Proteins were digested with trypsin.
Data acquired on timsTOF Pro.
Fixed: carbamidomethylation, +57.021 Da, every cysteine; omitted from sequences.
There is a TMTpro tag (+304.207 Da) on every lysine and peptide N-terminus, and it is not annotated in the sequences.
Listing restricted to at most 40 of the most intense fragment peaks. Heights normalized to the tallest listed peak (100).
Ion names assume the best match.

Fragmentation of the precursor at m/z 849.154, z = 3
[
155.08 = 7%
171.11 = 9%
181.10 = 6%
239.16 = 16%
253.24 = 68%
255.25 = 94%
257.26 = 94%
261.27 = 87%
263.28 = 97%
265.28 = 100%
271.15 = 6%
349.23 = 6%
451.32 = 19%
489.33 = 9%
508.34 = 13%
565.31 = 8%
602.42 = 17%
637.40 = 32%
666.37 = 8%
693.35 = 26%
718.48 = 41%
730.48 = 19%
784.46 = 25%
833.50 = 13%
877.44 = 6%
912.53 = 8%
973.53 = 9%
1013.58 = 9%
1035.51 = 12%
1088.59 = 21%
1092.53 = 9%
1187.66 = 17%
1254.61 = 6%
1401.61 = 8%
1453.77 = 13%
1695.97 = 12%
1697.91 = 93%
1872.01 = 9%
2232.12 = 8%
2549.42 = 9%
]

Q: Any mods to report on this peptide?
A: The answer is no.

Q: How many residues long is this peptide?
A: It contains 18 residues.

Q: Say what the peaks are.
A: 451.32 -> y1+ +K; 508.34 -> y2+ +G; 718.48 -> y4+ +PL; 833.50 -> y5+ +D; 489.33 -> b2+ +AL; 602.42 -> b3+ +L; 730.48 -> b4+ +Q; 1088.59 -> b7+ +NED; 1187.66 -> b8+ +V

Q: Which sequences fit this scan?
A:
  ALLQNEDVIAVNQDPLGK	99%

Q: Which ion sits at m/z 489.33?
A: The ion b2+ gives the peak at m/z 489.33; it corresponds to the first 2 residues (AL), charge 1+.